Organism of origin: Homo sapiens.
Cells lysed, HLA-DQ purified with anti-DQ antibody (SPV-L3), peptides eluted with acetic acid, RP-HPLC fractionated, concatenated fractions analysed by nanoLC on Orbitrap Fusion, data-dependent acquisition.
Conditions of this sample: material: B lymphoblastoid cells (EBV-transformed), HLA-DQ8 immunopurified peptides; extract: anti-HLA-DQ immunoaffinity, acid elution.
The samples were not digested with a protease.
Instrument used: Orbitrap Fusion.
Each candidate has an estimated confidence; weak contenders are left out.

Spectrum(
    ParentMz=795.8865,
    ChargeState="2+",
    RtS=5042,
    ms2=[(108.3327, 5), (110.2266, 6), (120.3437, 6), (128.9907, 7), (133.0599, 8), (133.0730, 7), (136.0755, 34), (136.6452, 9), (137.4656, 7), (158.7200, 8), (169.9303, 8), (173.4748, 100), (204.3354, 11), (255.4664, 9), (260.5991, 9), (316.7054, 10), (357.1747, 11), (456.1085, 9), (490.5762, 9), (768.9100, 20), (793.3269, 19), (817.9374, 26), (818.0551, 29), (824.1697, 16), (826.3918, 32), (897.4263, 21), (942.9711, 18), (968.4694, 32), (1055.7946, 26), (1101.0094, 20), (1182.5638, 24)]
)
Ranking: {"PDTEQAALAAVDYIN": "probable"}
Mods: none
Formula: C69H107N17O26
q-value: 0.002
Measured neutral mass: 1589.758 Da
Order not shown by the fragments: P1-L8, V11-D12, Y13-I14
Fragment ions: 133.0599 [y1] | 136.0755 [Y immonium] | 357.1747 [internal AAVD] | 826.3918 [b8] | 897.4263 [b9] | 968.4694 [b10] | 1182.5638 [b12]